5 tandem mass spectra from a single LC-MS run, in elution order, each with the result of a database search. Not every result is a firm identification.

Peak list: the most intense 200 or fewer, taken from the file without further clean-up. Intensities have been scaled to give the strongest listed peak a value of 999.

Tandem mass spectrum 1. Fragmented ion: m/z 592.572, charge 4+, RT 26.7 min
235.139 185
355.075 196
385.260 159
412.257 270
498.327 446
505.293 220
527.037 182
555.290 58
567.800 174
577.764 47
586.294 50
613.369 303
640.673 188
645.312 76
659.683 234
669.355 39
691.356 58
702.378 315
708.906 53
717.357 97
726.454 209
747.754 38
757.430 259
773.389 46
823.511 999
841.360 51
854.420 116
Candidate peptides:
1. VYK[+57.0215]GPDHPHEAQKPLDLPIR (confidence 30%)
Precursor neutral mass: 2366.259 Da
Peak identities: [(385.260, "y3"), (412.257, "y7 2+"), (505.293, "y13 3+"), (527.037, "y18 4+"), (613.369, "y5"), (640.673, "y17 3+"), (691.356, "int. PHEAQK"), (702.378, "y18 3+"), (708.906, "y12 2+"), (717.357, "b6"), (726.454, "y6"), (757.430, "y13 2+"), (823.511, "y7"), (854.420, "b7")]

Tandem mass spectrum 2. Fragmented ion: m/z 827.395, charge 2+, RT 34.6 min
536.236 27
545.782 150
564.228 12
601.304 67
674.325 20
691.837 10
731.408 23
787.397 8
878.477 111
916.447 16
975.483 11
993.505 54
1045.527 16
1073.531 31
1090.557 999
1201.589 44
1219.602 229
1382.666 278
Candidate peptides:
1. DGVYEPDFEK[+57.0215]LER (confidence 60%)
2. DGVYEPDFE[+57.0215]KLER (confidence 5%)
3. DGVYEPDFEKLE[+57.0215]R (confidence 5%)
The peaks do not settle the modification site.
Precursor neutral mass: 1652.775 Da
Peak identities for the leading candidate: [(536.236, "a5"), (545.782, "y8 2+"), (564.228, "b5"), (601.304, "y9-H2O 2+"), (691.837, "y10 2+"), (731.408, "y5"), (787.397, "int. PDFEK[+57.0215]L"), (878.477, "y6"), (993.505, "y7"), (1073.531, "y8-NH3"), (1090.557, "y8"), (1201.589, "y9-H2O"), (1219.602, "y9"), (1382.666, "y10")]

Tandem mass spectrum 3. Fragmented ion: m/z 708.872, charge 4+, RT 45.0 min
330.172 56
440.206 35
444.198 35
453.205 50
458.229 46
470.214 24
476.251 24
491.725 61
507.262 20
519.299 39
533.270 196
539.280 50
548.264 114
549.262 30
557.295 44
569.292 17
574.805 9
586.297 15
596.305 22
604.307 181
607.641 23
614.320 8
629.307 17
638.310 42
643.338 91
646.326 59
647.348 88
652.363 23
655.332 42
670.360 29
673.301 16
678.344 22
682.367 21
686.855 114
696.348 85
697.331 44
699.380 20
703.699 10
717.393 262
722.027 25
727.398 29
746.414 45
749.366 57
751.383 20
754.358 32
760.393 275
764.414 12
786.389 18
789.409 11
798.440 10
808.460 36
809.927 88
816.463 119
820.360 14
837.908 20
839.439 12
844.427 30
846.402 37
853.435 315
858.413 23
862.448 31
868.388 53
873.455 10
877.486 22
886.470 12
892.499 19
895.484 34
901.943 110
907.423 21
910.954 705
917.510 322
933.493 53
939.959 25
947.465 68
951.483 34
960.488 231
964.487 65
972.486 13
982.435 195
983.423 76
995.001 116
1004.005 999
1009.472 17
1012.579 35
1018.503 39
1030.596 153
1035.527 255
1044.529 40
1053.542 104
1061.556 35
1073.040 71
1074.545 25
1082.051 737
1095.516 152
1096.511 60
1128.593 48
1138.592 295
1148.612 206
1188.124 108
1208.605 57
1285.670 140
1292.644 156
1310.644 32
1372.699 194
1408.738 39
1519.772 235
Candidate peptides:
1. LNTEVLGVSVDSVFSHLAW[+31.9898]VQTDRK (confidence 90%)
Formula: C125H198N34O41; Intensity explained: 64%; Precursor neutral mass: 2831.459 Da; Stretches of unproven order: L1-E4, T22-K25
Peak identities: [(458.229, "b4"), (507.262, "y12 3+"), (519.299, "y4"), (539.280, "b5-H2O"), (557.295, "b5"), (569.292, "y14 3+"), (574.805, "y9 2+"), (607.641, "y15 3+"), (643.338, "y10 2+"), (647.348, "y5"), (652.363, "b6-H2O"), (678.344, "y11-NH3 2+"), (686.855, "y11 2+"), (727.398, "b7"), (746.414, "y6"), (751.383, "y12-H2O 2+"), (760.393, "y12 2+"), (808.460, "b8-H2O"), (809.927, "y13 2+"), (844.427, "y14-H2O 2+"), (853.435, "y14 2+"), (895.484, "b9-H2O"), (901.943, "y15-H2O 2+"), (910.954, "y15 2+"), (947.465, "y7-NH3"), (951.483, "y16-H2O 2+"), (960.488, "y16 2+"), (964.487, "y7"), (995.001, "y17-H2O 2+"), (1004.005, "y17 2+"), (1012.579, "b10"), (1018.503, "y8-NH3"), (1035.527, "y8"), (1044.529, "y18-H2O 2+"), (1053.542, "y18 2+"), (1073.040, "y19-H2O 2+"), (1082.051, "y19 2+"), (1138.592, "y20 2+"), (1148.612, "y9"), (1188.124, "y21 2+"), (1285.670, "y10"), (1372.699, "y11"), (1519.772, "y12")]

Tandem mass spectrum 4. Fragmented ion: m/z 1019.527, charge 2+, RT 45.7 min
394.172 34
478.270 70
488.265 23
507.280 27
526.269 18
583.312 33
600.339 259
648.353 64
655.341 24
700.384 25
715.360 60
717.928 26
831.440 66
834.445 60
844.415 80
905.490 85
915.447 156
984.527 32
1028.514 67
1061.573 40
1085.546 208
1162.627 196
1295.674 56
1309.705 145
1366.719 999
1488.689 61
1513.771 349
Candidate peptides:
1. EQGPLFGFTK[+27.9949]ANELFVGR (confidence 40%)
Precursor neutral mass: 2037.039 Da
Peak identities: [(394.172, "b4-H2O"), (478.270, "y4"), (655.341, "y11 2+"), (834.445, "y7"), (905.490, "y8"), (1061.573, "y9"), (1162.627, "y10"), (1309.705, "y11"), (1366.719, "y12"), (1513.771, "y13")]

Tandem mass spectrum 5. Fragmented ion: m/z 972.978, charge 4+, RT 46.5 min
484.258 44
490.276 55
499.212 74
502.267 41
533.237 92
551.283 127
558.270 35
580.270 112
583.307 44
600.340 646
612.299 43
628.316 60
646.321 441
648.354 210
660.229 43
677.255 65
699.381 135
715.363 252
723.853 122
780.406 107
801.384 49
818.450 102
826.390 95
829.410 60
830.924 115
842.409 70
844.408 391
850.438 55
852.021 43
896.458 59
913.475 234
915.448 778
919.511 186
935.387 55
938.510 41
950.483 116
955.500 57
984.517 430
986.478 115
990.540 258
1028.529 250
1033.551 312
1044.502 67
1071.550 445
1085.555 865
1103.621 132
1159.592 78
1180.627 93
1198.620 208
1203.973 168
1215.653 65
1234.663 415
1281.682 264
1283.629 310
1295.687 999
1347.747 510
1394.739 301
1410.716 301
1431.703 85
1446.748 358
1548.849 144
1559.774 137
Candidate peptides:
1. KGEW[+31.9898]LPGLASPDYLTGSLAGDNGFDPLGLAEDPENLK (confidence 85%)
Formula: C173H262N42O60; Intensity explained: 62%; Precursor neutral mass: 3887.883 Da; Stretches of unproven order: K1-W4, P6-L8, P11-D12, G16-L18, A19-F24, P33-K37
Peak identities: [(533.237, "b4"), (583.307, "y5-NH3"), (600.340, "y5"), (628.316, "b5-H2O"), (646.321, "b5"), (648.354, "y12 2+"), (715.363, "y6"), (723.853, "b13 2+"), (826.390, "y7-H2O"), (830.924, "b15 2+"), (844.408, "y7"), (896.458, "b8-NH3"), (913.475, "b8"), (915.448, "y8"), (950.483, "b18-H2O 2+"), (984.517, "b9"), (986.478, "y19 2+"), (1028.529, "y9"), (1071.550, "b10"), (1085.555, "y10"), (1180.627, "y11-H2O"), (1198.620, "y11"), (1283.629, "b12"), (1295.687, "y12"), (1410.716, "y13"), (1559.774, "b14")]

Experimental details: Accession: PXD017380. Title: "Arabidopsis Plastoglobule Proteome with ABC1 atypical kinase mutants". Species of origin: Arabidopsis thaliana. Thylakoids pelleted from leaf homogenate; plastoglobules released by sonication and floated on sucrose, lyophilized; SDS-PAGE, lanes cut into 7 or 9 slices, in-gel trypsin digestion; label-free nano-LC-MS/MS on Q Exactive. Recorded for this sample: strain: Col-0; time: 2.5 weeks growth; medium: soil, 16 hour photoperiod. Digested with trypsin. Data acquired on Q Exactive.